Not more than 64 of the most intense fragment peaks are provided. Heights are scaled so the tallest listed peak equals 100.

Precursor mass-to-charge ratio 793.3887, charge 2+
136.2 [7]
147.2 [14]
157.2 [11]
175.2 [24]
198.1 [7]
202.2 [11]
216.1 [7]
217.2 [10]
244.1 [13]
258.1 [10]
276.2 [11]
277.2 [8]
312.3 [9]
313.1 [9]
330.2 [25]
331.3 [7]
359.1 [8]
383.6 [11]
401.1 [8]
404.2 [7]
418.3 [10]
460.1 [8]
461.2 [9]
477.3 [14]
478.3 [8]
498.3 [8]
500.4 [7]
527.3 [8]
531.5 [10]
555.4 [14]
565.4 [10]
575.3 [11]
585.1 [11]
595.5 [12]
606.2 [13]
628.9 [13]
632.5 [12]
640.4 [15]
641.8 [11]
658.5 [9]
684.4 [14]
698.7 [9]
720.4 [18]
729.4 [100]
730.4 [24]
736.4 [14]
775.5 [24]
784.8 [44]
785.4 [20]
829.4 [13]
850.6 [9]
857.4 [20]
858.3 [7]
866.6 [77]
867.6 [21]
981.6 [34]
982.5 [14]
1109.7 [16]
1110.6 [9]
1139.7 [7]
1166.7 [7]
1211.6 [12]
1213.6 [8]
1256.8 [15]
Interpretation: NSQFKDHPTLNER (prob. 99%)
Monoisotopic mass: 1584.7645 Da
Matched intensity: 59%
Bond coverage: 11 of 12
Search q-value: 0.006
Observed mass: 1584.763 Da
Residues whose order the peaks leave open: N11-E12
What each peak is: 175.2 [y1] | 418.3 [y3] | 531.5 [y4] | 632.5 [y5] | 729.4 [y6] | 866.6 [y7] | 981.6 [y8] | 1109.7 [y9] | 555.4 [y9++] | 1256.8 [y10] | 628.9 [y10++] | 736.4 [y12++] | 202.2 [b2] | 330.2 [b3] | 477.3 [b4] | 720.4 [b6] | 857.4 [b7] | 157.2 [y1-H2O] | 312.3 [b3-H2O] | 784.8 [p-H2O++] | 730.4 [y6 13C] | 858.3 [b7 13C] | 867.6 [y7 13C] | 982.5 [y8 13C] | 1110.6 [y9 13C]

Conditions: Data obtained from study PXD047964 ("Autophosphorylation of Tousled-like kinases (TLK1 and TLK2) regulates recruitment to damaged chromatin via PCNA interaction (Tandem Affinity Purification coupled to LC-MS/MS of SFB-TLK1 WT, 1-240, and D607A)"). The sample was prepared from Homo sapiens. Experimental condition: strain: HEK293T; material: cells; treatment: tandem affinity purification with SFB-TLK1 bait; extract: streptavidin and S-protein affinity purified complexes. Protease used: trypsin. The measurements were made on Orbitrap Fusion Lumos. The fragment scans are low resolution (about ±0.5 m/z).